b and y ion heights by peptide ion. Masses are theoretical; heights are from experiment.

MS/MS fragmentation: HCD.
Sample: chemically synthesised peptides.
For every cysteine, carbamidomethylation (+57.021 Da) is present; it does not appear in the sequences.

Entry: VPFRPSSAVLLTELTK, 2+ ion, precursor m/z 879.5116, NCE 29
1510.863=77 [b14];
1397.779=86 [b13];
1268.736=35 [b12];
1258.725=29 [y12];
1167.688=59 [b11];
1054.604=71 [b10];
941.520=70 [b9];
842.452=33 [b8];
817.503=14 [y7];
806.459=35 [b15²⁺];
781.451=9 [y14²⁺];
755.935=23 [b14²⁺];
704.419=21 [y6];
699.393=44 [b13²⁺];
634.872=33 [b12²⁺];
591.335=48 [y5];
584.348=42 [b11²⁺];
527.806=68 [b10²⁺];
500.298=38 [b4];
490.287=24 [y4];
471.264=39 [b9²⁺];
361.245=68 [y3];
248.160=95 [y2];
197.128=11 [b2];
147.113=100 [y1]

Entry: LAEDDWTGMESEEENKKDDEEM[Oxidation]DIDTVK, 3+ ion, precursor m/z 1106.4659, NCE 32
1445.100=21 [y24²⁺];
1387.586=41 [y23²⁺];
1372.029=17 [b23²⁺];
1294.547=63 [y22²⁺];
1244.023=70 [y21²⁺];
1215.512=27 [y20²⁺];
1149.992=20 [y19²⁺];
1085.471=34 [y18²⁺];
977.433=17 [y16²⁺];
966.445=29 [y8];
848.391=13 [y14²⁺];
831.352=19 [b7];
730.304=19 [b6];
690.367=15 [y6];
575.340=37 [y5];
544.225=33 [b5];
462.256=47 [y4];
429.198=25 [b4];
347.229=40 [y3];
314.171=29 [b3];
246.181=19 [y2];
185.128=100 [b2];
147.113=43 [y1]

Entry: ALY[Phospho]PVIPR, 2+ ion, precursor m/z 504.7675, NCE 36
824.407=24 [y6];
581.377=100 [y5];
484.324=10 [y4];
469.249=2 [y7²⁺];
428.158=14 [b3];
385.256=14 [y3];
291.192=11 [y5²⁺];
272.172=36 [y2];
185.128=28 [b2];
175.119=6 [y1]

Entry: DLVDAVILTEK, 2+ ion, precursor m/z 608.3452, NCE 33
987.572=53 [y9];
888.504=100 [y8];
773.477=33 [y7];
702.440=25 [y6];
603.371=40 [y5];
514.251=12 [b5];
490.287=36 [y4];
443.214=4 [b4];
377.203=39 [y3];
328.187=11 [b3];
276.155=11 [y2];
229.118=98 [b2];
147.113=15 [y1]

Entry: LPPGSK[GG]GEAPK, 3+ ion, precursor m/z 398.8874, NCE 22
541.285=30 [y10²⁺];
501.267=6 [y5];
492.759=100 [y9²⁺];
444.245=2 [y4];
315.203=3 [y3];
244.166=5 [y2];
211.144=13 [b2]

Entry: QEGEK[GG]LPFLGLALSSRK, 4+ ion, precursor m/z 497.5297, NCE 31
1091.657=3 [y10];
944.589=13 [y9];
831.505=20 [y8];
799.394=3 [b6];
774.483=5 [y7];
686.310=3 [b5];
661.399=18 [y6];
651.401=4 [y12²⁺];
594.859=100 [y11²⁺];
590.362=15 [y5];
546.332=15 [y10²⁺];
477.278=22 [y4];
472.798=17 [y9²⁺];
444.173=3 [b4];
416.256=9 [y8²⁺];
400.201=3 [b6²⁺];
396.908=30 [y11³⁺];
390.246=4 [y3];
343.659=1 [b5²⁺];
331.203=2 [y6²⁺];
295.685=3 [y5²⁺];
258.108=4 [b2];
239.143=2 [y4²⁺];
147.113=1 [y1]

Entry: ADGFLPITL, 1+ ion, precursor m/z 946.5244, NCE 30
815.430=2 [b8];
714.382=3 [b7];
601.298=10 [b6];
556.370=9 [y5];
504.245=11 [b5];
443.286=100 [y4];
391.161=26 [b4];
346.234=5 [y3];
244.093=16 [b3];
233.150=43 [y2];
187.071=2 [b2];
132.102=2 [y1]

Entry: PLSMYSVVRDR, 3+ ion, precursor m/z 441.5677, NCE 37
894.479=5 [y7];
877.449=31 [b8];
731.416=9 [y6];
644.384=3 [y5];
613.322=48 [y10²⁺];
556.779=100 [y9²⁺];
545.315=4 [y4];
513.263=24 [y8²⁺];
447.743=26 [y7²⁺];
446.247=1 [y3];
429.217=9 [b4];
366.212=9 [y6²⁺];
322.696=4 [y5²⁺];
298.176=6 [b3];
290.146=11 [y2];
273.161=2 [y4²⁺];
211.144=14 [b2];
175.119=70 [y1]

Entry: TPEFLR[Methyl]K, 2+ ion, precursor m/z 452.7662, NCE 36
803.477=20 [y6];
706.425=100 [y5];
577.382=84 [y4];
430.314=20 [y3];
402.242=67 [y6²⁺];
379.713=3 [b6²⁺];
353.716=2 [y5²⁺];
328.150=5 [b3];
317.230=7 [y2];
289.195=3 [y4²⁺];
199.108=48 [b2];
147.113=3 [y1]